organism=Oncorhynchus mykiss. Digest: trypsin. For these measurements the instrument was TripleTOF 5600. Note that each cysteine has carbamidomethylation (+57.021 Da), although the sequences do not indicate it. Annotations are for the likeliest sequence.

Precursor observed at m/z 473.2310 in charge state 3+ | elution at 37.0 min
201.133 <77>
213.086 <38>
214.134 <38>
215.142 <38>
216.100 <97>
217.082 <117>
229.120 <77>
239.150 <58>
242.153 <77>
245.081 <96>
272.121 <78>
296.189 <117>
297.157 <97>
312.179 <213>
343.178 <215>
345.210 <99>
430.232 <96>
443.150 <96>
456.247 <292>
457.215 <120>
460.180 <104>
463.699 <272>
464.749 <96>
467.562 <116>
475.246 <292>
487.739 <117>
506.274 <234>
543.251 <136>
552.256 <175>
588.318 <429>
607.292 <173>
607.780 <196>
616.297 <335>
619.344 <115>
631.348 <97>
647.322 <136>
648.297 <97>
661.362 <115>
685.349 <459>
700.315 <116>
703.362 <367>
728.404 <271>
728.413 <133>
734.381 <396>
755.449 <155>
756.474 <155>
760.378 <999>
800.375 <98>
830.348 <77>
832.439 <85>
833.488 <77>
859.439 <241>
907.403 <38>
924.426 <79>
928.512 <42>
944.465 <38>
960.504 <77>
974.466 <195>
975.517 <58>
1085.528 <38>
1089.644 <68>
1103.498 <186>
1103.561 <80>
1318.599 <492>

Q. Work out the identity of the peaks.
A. int. SQ 216.100; int. DL 229.120; int. DVG 272.121; b3-H2O 297.157; y2 312.179; y5-H2O++ 343.178; y7++ 430.232; y3 475.246; y8++ 487.739; y9-H2O++ 543.251; y9++ 552.256; y4 588.318; y10-H2O++ 607.292; y10-NH3++ 607.780; y10++ 616.297; y5-H2O 685.349; y5 703.362; y6 760.378; b8 830.348; y7 859.439; y8 974.466; y9 1103.498; y11 1318.599

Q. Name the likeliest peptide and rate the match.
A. {"VSQEDVGDLYHR": 0.99}

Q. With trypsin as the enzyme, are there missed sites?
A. The peptide contains none.

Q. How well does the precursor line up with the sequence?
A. A theoretical m/z of 473.2284 puts the error at +5.5 ppm.

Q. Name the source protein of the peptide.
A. Proteasome subunit beta (A0A8K9UQ11), residues 284 to 295 (shared; other genes: 3).